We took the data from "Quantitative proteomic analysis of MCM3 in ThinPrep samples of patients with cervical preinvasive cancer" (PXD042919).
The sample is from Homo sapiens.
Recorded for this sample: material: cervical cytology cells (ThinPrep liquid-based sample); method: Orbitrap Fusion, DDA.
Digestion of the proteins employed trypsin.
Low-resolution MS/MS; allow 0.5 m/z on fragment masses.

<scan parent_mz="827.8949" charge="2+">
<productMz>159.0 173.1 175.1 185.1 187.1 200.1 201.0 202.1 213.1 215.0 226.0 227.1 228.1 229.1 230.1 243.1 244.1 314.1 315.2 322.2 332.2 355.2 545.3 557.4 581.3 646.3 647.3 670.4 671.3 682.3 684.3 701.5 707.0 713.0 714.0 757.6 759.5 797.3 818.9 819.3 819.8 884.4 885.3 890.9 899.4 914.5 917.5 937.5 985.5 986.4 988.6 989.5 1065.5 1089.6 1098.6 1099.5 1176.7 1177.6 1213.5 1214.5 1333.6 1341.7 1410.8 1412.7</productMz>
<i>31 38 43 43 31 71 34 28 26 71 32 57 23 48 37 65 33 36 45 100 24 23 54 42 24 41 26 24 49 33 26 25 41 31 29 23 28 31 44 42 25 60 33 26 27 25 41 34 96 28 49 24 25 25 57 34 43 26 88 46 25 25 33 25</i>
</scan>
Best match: unknown